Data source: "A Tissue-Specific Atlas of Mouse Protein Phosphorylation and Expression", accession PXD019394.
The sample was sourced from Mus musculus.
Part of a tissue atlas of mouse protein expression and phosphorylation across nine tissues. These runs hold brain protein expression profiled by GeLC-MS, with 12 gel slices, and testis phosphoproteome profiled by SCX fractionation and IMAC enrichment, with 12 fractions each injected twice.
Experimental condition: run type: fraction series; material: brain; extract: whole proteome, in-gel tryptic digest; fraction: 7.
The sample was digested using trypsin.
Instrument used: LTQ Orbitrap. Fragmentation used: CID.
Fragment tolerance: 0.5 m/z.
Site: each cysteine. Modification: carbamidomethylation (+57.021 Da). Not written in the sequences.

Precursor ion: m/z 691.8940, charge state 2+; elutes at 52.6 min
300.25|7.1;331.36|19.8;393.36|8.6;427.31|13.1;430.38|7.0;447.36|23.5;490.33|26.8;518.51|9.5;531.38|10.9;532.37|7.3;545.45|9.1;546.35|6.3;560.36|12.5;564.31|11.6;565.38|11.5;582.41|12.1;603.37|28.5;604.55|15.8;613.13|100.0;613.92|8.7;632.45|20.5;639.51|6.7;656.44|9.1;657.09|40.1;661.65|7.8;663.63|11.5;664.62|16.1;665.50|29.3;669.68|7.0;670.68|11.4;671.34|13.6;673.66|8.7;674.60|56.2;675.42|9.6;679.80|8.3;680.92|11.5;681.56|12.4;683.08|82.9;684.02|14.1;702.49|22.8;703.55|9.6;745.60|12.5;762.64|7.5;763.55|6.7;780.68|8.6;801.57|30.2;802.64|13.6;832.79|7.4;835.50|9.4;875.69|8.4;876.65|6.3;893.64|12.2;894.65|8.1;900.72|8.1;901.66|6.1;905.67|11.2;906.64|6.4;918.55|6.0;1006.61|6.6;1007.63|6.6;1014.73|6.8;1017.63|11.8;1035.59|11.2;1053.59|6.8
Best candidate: GTPLNVVVLNNSR
Match probability: 0.99
Modified residues: none | Precursor mass error: +4.1 ppm | Share of listed intensity explained: 44% | Backbone bonds with an ion: 9 of 12 | Source protein: Fucose-1-phosphate guanylyltransferase (Fpgt, G5E8F4) | Position in protein: 335-347 | Species: Mus musculus
Marked peaks: 490.33: y4, 564.31: b6-H2O or y10++, 582.41: b6, 603.37: y5, 613.13: y11++, 663.63: y12++, 681.56: b7, 683.08: p-H2O++, 702.49: y6, 703.55: y6 isotope, 762.64: b8-H2O, 780.68: b8, 801.57: y7, 802.64: y7 isotope, 875.69: b9-H2O, 893.64: b9, 894.65: b9 isotope, 900.72: y8, 1007.63: b10, 1014.73: y9